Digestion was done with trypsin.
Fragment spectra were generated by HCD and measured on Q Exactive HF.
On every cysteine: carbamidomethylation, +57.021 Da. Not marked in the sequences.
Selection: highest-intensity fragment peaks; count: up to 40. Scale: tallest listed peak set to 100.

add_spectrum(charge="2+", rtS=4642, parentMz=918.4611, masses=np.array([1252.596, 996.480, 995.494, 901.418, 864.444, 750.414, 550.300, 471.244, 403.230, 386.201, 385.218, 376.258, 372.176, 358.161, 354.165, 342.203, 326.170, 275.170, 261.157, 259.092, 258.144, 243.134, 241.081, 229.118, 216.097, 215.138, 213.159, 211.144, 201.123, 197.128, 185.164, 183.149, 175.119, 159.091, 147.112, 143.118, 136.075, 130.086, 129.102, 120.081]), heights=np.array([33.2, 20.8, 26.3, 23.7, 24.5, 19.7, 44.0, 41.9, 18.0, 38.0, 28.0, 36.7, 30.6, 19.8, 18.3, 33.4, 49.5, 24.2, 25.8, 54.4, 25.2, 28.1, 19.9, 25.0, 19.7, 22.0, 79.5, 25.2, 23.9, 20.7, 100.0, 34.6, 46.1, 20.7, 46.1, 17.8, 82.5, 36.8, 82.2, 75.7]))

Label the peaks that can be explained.
147.112 y1, 275.170 y2, 403.230 y3, 550.300 y4, 750.414 y6, 995.494 y8, 1252.596 y10, 213.159 b2, 342.203 b3, 471.244 b4, 129.102 y1-H2O, 130.086 y1-NH3, 258.144 y2-NH3, 385.218 y3-H2O, 386.201 y3-NH3, 185.164 a2, 201.123 SL internal, 215.138 EI-CO internal, 229.118 VE internal, 241.081 EE-H2O internal, 243.134 EI internal, 259.092 EE internal, 261.157 LF internal, 354.165 EEI-H2O internal, 358.161 VEE internal, 372.176 EEI internal, 120.081 imm F

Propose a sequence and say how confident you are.
LVEEIEQMNSLFQQK - 0.99

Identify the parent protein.
Apoptosis-stimulating of p53 protein 2 (Tp53bp2, Q8CG79), residues 210 to 224 (not unique: other genes encoding it, 1).